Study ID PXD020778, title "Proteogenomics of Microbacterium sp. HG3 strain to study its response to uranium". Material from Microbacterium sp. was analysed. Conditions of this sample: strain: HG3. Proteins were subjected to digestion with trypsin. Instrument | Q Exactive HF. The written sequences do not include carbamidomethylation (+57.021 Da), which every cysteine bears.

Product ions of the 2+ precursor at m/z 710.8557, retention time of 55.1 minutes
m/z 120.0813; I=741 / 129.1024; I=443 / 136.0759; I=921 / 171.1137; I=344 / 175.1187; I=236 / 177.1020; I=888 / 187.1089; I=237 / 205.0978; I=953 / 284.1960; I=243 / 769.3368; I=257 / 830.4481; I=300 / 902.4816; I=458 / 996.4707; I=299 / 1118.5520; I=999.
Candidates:
- GFVSEADAVELQR (90%)
PTMs: none
Elemental formula: C61H97N17O22
Calculated monoisotopic mass: 1419.6994 Da
Intensity explained: 64%
Bond coverage: 4 of 12
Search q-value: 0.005
Observed mass: 1419.697 Da
Residues whose order the peaks leave open: G1-F2, V3-A6, D7-L11
Marked peaks:
m/z 120.0813; I=741 = imm F / 129.1024; I=443 = ? / 136.0759; I=921 = ? / 171.1137; I=344 = AV internal / 175.1187; I=236 = y1 / 177.1020; I=888 = a2 / 187.1089; I=237 = VS internal / 205.0978; I=953 = b2 / 284.1960; I=243 = ? / 769.3368; I=257 = ? / 830.4481; I=300 = y7 / 902.4816; I=458 = ? / 996.4707; I=299 = ? / 1118.5520; I=999 = b11.